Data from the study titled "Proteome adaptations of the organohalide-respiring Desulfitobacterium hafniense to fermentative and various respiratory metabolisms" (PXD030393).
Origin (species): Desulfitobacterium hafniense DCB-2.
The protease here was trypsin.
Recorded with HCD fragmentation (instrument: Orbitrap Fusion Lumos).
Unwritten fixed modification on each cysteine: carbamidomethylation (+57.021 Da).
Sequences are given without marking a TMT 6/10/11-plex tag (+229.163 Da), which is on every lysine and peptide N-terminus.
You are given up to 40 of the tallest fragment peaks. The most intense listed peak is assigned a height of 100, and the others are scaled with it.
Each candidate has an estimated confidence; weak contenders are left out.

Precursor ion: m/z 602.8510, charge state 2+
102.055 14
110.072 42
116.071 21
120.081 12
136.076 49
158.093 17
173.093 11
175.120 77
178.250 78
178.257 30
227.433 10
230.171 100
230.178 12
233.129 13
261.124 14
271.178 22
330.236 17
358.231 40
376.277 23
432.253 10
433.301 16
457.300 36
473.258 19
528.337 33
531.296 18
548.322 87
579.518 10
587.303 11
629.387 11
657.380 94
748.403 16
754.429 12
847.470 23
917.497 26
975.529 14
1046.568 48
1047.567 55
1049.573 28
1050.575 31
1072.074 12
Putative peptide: QVAEPYIR
Chance of being right: 99%
Modifications: only the fixed ones
Monoisotopic mass: 1203.6815 Da
Mass error: +5.0 ppm
Explained intensity: 59%
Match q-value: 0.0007
Observed mass: 1203.687 Da
Stretches of unproven order: none
Peak identities: 102.06 imm E; 136.08 imm Y; 158.09 y1-NH3+; 175.12 y1+; 230.17 intact tag; 233.13 int(PY-CO); 261.12 int(PY); 271.18 y2-NH3+; 330.24 a1+; 358.23 b1+; 457.30 b2+; 528.34 b3+; 531.30 y4-NH3+; 548.32 y4+; 629.39 a4+; 657.38 b4+; 748.40 y6+; 754.43 b5+; 847.47 y7+; 917.50 b6+